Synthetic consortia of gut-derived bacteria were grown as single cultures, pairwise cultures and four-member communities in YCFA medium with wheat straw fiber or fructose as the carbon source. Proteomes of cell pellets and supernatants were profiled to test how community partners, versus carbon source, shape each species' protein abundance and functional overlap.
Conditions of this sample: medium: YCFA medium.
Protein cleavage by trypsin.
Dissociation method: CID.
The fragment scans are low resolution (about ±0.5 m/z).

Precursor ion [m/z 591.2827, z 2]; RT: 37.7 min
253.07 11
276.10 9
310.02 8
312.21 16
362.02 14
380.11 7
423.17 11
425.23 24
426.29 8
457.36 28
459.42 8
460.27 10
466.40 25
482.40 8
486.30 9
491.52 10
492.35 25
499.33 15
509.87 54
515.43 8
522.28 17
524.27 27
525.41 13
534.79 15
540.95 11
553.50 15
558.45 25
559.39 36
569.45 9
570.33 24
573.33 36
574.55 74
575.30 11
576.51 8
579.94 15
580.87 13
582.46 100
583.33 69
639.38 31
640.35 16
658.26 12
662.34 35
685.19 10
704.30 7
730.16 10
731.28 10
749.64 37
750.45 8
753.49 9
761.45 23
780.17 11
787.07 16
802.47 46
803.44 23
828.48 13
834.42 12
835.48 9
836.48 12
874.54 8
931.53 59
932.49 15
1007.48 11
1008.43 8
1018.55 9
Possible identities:
1. YSEYDVLHR | 99%
Precursor error: -0.4 ppm | Explained intensity: 39% | Backbone bonds with an ion: 8 of 8 | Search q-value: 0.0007 | From protein: Threonine--tRNA ligase (thrS, A0A1M6AUL9) | Residues: 319-327 | Organism: Butyrivibrio fibrisolvens | Measured neutral mass: 1180.551 Da | Order taken from the database: none
Peak assignments: y_2 312.21, b_3 380.11, y_3 425.23, y_3 13C 426.29, y_7++ 466.40, y_8++ 509.87, y_4 524.27, y_4 13C 525.41, parent-H2O++ 582.46, y_5 639.38, y_5 13C 640.35, b_5 658.26, y_6 802.47, y_6 13C 803.44, y_7 931.53, y_7 13C 932.49, b_8 1007.48, b_8 13C 1008.43, y_8 1018.55